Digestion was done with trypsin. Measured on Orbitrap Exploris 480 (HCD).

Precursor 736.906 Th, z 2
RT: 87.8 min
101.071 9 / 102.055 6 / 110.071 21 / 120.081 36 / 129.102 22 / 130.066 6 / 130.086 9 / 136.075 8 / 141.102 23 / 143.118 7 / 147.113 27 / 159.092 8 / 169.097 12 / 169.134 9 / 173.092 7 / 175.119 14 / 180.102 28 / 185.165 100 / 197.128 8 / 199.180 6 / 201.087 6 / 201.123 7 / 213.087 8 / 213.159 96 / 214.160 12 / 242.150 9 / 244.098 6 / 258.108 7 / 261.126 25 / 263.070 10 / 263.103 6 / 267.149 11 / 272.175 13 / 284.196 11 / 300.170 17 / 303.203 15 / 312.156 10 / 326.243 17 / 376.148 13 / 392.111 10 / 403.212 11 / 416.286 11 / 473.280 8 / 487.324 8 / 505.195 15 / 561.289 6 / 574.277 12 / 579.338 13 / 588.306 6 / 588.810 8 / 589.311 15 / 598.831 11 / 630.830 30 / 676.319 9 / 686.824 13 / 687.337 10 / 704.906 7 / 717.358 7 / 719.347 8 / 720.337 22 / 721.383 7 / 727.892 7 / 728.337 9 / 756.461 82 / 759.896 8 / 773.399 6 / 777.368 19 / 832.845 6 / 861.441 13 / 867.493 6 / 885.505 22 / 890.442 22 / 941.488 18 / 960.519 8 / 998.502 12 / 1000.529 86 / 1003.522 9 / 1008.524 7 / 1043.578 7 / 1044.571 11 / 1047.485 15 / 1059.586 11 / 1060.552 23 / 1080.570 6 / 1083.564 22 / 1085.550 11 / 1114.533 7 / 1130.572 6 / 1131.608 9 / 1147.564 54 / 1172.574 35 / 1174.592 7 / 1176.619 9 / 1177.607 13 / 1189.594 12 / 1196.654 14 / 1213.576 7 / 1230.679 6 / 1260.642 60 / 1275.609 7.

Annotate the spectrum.
102.055 [Imm-E], 129.102 [y1-H2O], 130.086 [y1-NH3], 147.113 [y1], 173.092 [internal TA], 185.165 [a2], 213.159 [b2], 242.150 [internal ALG], 261.126 [internal IM(ox)], 263.070 [internal M(ox)D], 303.203 [y3], 326.243 [b3], 392.111 [internal M(ox)DE], 416.286 [y4], 473.280 [b4], 487.324 [y5], 505.195 [internal IM(ox)DE], 588.306 [b5], 598.831 [y12-CH4SO²⁺], 630.830 [y12²⁺], 704.906 [precursor-CH4SO²⁺], 727.892 [precursor-H2O²⁺], 756.461 [y8], 867.493 [y9-H2O], 885.505 [y9], 1000.529 [y10], 1083.564 [y11-CH4SO], 1147.564 [y11], 1196.654 [y12-CH4SO], 1260.642 [y12]

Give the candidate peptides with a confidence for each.
- VIIM(ox)DEPTAALGVK, 99%

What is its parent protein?
ATP-binding component of ABC transporter (RL0491, Q1MM18, Rhizobium johnstonii), residues 177 to 190; number of other genes with the same peptide: 9.

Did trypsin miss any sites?
No, none.

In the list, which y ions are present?
y1, y3, y4, y5, y8, y9, y10, y11 and y12.